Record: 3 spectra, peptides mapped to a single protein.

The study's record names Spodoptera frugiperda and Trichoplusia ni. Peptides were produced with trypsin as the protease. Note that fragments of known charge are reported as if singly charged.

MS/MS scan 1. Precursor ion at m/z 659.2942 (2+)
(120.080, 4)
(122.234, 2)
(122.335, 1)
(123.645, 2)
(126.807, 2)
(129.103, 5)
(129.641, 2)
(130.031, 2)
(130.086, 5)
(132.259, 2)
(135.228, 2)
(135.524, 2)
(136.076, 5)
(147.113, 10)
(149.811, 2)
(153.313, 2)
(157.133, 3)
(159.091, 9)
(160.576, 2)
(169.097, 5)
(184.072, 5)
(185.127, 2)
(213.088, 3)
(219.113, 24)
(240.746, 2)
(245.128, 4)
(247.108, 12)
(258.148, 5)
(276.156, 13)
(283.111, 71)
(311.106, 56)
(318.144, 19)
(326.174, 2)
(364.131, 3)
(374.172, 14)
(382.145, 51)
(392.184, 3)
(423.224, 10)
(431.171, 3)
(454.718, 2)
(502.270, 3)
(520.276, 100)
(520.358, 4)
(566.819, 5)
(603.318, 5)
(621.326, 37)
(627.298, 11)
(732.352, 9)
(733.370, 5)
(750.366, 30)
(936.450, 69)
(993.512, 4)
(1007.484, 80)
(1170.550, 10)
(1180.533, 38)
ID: M[+15.9949]YAWETPFEK - secure, 99%
Assigned peaks:
imm(F) 120.080
y1-H2O 129.103
y1-NH3 130.086
imm(Y) 136.076
y1 147.113
imm(W) 159.091
internal PF 245.128
b2-CH4SO 247.108
y2-H2O 258.148
y2 276.156
a2 283.111
b2 311.106
b3-CH4SO 318.144
b3-H2O 364.131
internal PFE 374.172
b3 382.145
y3 423.224
y4-H2O 502.270
y4 520.276
y5-H2O 603.318
y5 621.326
p-CH4SO^2+ 627.298
y6-H2O 732.352
y6 750.366
y7 936.450
y8 1007.484
y9 1170.550

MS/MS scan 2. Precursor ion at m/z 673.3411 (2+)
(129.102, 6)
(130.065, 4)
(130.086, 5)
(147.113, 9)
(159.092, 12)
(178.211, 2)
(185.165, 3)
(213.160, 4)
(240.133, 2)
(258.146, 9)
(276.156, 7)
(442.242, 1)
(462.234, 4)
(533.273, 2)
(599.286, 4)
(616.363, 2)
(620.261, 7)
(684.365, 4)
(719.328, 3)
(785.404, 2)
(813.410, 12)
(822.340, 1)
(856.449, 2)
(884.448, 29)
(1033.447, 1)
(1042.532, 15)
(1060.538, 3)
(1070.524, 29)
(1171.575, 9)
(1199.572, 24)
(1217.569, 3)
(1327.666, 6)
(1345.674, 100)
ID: LGDRLEEAWEK - secure, 99%
Assigned peaks:
y1-H2O 129.102
y1-NH3 130.086
y1 147.113
imm(W) 159.092
a3 258.146
y2 276.156
b4 442.242
y3 462.234
y4 533.273
b6 684.365
b7 813.410
a8 856.449
b8 884.448
y8-H2O 1042.532
y8 1060.538
b9 1070.524
a10 1171.575
b10 1199.572
p 1345.674

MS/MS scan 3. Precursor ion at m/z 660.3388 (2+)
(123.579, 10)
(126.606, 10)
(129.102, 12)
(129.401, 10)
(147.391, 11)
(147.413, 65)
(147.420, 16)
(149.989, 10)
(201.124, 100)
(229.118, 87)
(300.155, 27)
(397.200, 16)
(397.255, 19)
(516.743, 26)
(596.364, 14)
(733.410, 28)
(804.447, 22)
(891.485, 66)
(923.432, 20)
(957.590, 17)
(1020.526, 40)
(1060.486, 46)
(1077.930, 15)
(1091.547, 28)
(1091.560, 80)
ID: DLAESAHAQHIK - secure, 99%
Assigned peaks:
y1-H2O 129.102
a2 201.124
b2 229.118
b3 300.155
y3 397.255
y6 733.410
y7 804.447
y8 891.485
b9 923.432
y9 1020.526
b10 1060.486
y10 1091.560

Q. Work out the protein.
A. Probable multidrug resistance-associated protein lethal(2)03659 (LOC113493522, A0A7E5VGA4, Trichoplusia ni).

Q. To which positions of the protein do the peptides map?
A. LGDRLEEAWEK (56-66), MYAWETPFEK (288-297), DLAESAHAQHIK (1343-1354).

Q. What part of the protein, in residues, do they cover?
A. In residues: 33 of 1364, or 2%.